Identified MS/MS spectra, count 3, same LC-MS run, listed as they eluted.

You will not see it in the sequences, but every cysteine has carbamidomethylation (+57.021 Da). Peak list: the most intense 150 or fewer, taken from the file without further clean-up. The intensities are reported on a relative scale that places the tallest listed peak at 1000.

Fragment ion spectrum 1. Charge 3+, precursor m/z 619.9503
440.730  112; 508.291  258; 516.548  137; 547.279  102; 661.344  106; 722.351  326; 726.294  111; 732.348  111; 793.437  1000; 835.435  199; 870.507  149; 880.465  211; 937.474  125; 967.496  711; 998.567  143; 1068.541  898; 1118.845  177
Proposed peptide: [Acetyl]-M[Oxidation]EEENVTSSPSTPVHR
Match confidence: 90%
Elemental formula: C75H120N22O31S
Backbone bonds with an ion: 5 of 15
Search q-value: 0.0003
Residues the ladder does not order: M1-V6, P10-T12, P13-R16
Peak annotations:
508.291: y4
793.437: y7
880.465: y8
440.730: y8²⁺
967.496: y9
1068.541: y10
726.294: b6-CH4SO

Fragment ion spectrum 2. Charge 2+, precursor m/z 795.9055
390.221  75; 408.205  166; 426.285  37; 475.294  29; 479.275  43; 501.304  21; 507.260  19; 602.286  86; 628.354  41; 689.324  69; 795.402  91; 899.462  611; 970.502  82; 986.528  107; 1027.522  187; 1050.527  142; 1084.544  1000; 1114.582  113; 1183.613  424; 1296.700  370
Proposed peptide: FM[Oxidation]LVGGAPLSPDSQR
Match confidence: 99%
Elemental formula: C69H111N19O22S
Backbone bonds with an ion: 8 of 14
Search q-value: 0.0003
Residues the ladder does not order: F1-M2, P8-L9, P11-R15
Peak annotations:
602.286: y5
689.324: y6
899.462: y8
970.502: y9
1027.522: y10
1084.544: y11
1183.613: y12
1296.700: y13
507.260: b4
479.275: a4

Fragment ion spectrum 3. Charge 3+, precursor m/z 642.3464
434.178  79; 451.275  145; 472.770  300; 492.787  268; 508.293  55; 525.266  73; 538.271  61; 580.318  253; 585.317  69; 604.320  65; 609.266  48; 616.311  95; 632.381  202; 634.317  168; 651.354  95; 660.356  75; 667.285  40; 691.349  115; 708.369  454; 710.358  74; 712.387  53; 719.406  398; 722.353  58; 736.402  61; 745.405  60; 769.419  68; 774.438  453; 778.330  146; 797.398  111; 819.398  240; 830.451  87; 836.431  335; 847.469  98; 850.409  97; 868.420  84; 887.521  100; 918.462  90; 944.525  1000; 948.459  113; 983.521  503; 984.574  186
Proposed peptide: IQSGTFYALPQSPQLFK
Match confidence: 90%
Elemental formula: C91H137N21O25
Backbone bonds with an ion: 7 of 16
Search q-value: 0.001
Residues the ladder does not order: I1-F6, P13-K17
Peak annotations:
632.381: y5
719.406: y6
847.469: y7
944.525: y8
472.770: y8²⁺
634.317: b6
797.398: b7
868.420: b8
830.451: y7-NH3
616.311: b6-H2O
850.409: b8-H2O

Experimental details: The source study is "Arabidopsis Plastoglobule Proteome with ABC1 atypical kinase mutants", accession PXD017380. Organism of origin: Arabidopsis thaliana. Sample details: strain: Col-0; time: 2.5 weeks growth; medium: soil, 16 hour photoperiod. Cleavage enzyme: trypsin. The measurements were made on Q Exactive.